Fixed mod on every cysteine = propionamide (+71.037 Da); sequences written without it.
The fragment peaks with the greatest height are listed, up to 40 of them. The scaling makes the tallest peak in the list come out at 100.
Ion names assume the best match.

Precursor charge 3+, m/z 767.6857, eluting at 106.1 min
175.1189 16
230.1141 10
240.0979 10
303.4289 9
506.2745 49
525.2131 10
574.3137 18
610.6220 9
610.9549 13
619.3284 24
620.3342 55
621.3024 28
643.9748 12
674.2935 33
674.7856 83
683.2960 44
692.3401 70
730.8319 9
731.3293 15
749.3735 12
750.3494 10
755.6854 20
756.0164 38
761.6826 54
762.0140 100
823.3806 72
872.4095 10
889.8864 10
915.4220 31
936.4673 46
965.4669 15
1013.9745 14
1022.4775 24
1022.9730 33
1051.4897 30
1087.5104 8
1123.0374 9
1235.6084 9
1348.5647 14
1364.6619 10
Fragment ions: 175.1189: y1, 230.1141: a2, 240.0979: b2-H2O, 506.2745: y4, 621.3024: y5, 692.3401: y6, 761.6826: prec-H2O^3, 762.0140: prec-NH3^3, 823.3806: y7, 915.4220: y16^2, 936.4673: y8, 1022.4775: y18^2, 1022.9730: y18^2+i, 1051.4897: y9, 1235.6084: y11, 1348.5647: b12-NH3
Putative peptide: QEDVSVQLEALDIMADMLSR with a calcium ion in place of two protons (+37.947 Da) (unlocalised) - fairly confident, 90%
From protein: Cullin-associated NEDD8-dissociated protein 1 (CAND1, Q86VP6); Taxon: Homo sapiens

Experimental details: Sample: Homo sapiens. The sample: material: anti-Flag immunoprecipitate from whole-cell lysate; extract: Flag affinity pull-down, SDS-PAGE gel bands. Digestion was done with trypsin. Instrument: Q Exactive HF (fragmentation by HCD).